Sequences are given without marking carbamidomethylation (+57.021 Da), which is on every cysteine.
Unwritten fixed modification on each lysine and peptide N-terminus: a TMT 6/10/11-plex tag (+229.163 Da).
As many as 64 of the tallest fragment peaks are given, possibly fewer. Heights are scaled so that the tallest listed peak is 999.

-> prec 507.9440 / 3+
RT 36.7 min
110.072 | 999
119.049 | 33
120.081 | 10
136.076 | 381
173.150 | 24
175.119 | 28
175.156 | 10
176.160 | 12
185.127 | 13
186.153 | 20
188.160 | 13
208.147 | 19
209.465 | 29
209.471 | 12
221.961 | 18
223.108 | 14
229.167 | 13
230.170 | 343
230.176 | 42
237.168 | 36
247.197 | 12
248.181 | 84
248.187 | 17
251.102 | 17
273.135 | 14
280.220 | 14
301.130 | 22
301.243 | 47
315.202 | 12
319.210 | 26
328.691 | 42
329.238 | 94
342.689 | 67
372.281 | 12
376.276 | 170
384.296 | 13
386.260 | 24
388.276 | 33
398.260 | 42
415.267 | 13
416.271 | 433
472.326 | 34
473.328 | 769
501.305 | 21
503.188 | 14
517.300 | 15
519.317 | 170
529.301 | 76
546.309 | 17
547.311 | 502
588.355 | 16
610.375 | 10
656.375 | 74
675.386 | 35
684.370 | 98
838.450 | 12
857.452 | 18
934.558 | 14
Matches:
1. VSMHYSDPK, 0.99
Chemical formula: C62[13C]8H110N14[15N]2O19S | Mass error: +2.5 ppm | Share of listed intensity explained: 87% | Bonds covered: 8 of 8 | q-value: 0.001 | Precursor neutral mass: 1520.810 Da | Residues the ladder does not order: none
Peaks accounted for: 110.072 imm. H, 136.076 imm. Y, 223.108 int(YS-CO), 230.170 tag ion, 237.168 y2^2+, 251.102 int(YS), 273.135 int(HY-CO), 301.130 int(HY), 301.243 a1, 329.238 b1, 342.689 b4^2+, 376.276 y1, 388.276 a2, 398.260 b2-H2O, 416.271 b2, 473.328 y2, 503.188 int(HYSD), 519.317 a3, 529.301 b3-H2O, 547.311 b3, 588.355 y3, 656.375 a4, 675.386 y4, 684.370 b4, 838.450 y5

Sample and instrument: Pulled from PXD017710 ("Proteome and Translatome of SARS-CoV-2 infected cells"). The sample was sourced from Homo sapiens. Sample conditions: run type: fraction series; material: cells; fraction: 8. Proteins were subjected to digestion with trypsin. Fragment spectra were generated by HCD and measured on Q Exactive HF.